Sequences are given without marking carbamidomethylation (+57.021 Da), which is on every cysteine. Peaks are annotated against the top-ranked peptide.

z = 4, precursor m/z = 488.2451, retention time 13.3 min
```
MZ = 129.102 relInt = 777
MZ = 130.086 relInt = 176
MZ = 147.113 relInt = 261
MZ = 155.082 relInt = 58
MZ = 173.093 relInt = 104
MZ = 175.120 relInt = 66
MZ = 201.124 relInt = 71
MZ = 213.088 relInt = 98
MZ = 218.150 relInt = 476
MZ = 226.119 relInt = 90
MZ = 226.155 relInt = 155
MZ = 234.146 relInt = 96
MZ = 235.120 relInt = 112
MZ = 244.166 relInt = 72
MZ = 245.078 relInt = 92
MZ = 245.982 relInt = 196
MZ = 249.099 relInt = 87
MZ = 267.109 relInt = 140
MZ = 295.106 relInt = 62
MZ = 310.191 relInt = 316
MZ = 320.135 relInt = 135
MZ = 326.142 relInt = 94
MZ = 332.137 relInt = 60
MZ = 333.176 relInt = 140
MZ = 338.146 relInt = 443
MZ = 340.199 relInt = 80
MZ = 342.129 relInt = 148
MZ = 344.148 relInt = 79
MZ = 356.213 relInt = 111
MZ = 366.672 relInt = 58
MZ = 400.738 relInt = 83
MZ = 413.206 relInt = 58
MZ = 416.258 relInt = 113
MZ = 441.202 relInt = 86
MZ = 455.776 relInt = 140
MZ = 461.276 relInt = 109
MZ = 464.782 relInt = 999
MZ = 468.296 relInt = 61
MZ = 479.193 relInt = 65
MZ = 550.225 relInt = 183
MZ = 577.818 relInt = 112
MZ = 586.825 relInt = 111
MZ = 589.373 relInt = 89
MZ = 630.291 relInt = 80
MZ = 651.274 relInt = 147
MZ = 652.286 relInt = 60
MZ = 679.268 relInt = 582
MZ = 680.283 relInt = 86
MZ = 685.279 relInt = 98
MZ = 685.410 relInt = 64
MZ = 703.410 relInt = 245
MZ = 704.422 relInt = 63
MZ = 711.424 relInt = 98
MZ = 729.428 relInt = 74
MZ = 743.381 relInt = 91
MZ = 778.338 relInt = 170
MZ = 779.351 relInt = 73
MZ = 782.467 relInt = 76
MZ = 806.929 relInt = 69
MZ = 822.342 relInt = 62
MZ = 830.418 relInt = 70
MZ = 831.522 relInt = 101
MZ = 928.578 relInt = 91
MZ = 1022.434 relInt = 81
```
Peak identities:
- 147.113: y1 +K
- 218.150: y2 +A
- 333.176: y3 +D
- 461.276: y4 +K
- 703.410: y6 +NK
- 416.258: y7(2+) +K
- 464.782: y8(2+) +P
- 310.191: y8(3+)
- 338.146: b3 +AEH
- 550.225: b5 +PD
- 679.268: b6 +E
- 778.338: b7 +V
- 129.102: y1-H2O
- 130.086: y1-NH3
- 201.124: y2-NH3
- 455.776: y8-H2O(2+)
- 577.818: y10-H2O(2+)
- 320.135: b3-H2O
- 173.093: a2
- 651.274: a6
- 213.088: int PD
- 226.155: int PK
- 235.120: int HP
- 245.078: int DE
- 249.099: int EH-H2O
- 267.109: int EH
- 340.199: int PKN
- 342.129: int PDE
- 344.148: int DEV
- 468.296: int PKNK
Best hit: AEHPDEVEDPKNKKDAK - 99%
Modifications: none; Elemental formula: C82H132N24O31; Calculated mass: 1948.9490 Da; Mass error: +1.2 ppm; Intensity explained: 71%; Backbone bonds with an ion: 11 of 16; Source protein: Small acidic protein (SMAP, O00193); Protein positions: 154-170; Species: Homo sapiens; Order taken from the database: A1-H3, P4-D5, E8-D9, N12-K13

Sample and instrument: The sample was obtained from Homo sapiens. Conditions of this sample: clinical group: histologically normal; time: fetal; material: gut; extract: basic reversed-phase peptide fractionation; method: basic reversed-phase fractionation, LTQ Orbitrap Elite; fraction: 01. The technique used to fragment the peptides was HCD.